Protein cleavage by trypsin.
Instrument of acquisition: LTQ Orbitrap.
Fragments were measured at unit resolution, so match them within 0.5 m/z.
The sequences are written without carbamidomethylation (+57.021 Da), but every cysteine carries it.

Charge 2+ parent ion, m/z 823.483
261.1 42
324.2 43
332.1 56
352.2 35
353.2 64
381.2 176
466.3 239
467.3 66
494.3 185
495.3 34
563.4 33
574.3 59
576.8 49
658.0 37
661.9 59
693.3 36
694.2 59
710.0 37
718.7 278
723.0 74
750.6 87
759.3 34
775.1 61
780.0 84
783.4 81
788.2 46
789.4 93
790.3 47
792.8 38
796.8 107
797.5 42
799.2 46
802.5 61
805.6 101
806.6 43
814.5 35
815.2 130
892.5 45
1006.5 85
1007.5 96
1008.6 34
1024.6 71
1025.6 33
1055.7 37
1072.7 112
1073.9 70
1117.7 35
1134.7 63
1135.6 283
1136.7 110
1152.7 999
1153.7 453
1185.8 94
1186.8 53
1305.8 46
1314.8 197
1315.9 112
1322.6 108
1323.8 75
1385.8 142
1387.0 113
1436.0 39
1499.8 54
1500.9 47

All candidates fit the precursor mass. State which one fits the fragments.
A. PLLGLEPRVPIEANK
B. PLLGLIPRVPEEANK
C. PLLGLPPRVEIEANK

Result: C, PLLGLPPRVEIEANK.

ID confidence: 0.99
Fragment matches:
y2: 261.1
b3: 324.2
y3: 332.1
a4: 353.2
b4: 381.2
a5: 466.3
b5: 494.3
b5 M+1: 495.3
a6: 563.4
y5: 574.3
y10²⁺: 576.8
y12²⁺: 661.9
y13²⁺: 718.7
b14²⁺: 750.6
y14²⁺: 775.1
y7: 802.5
parent-H2O²⁺: 814.5
b10: 1072.7
y10-H2O: 1134.7
y10-NH3: 1135.6
y10-NH3 M+1: 1136.7
y10: 1152.7
y10 M+1: 1153.7
b11: 1185.8
b11 M+1: 1186.8
b12: 1314.8
b12 M+1: 1315.9
y12: 1322.6
y12 M+1: 1323.8
b13: 1385.8
b13 M+1: 1387.0
b14: 1499.8
b14 M+1: 1500.9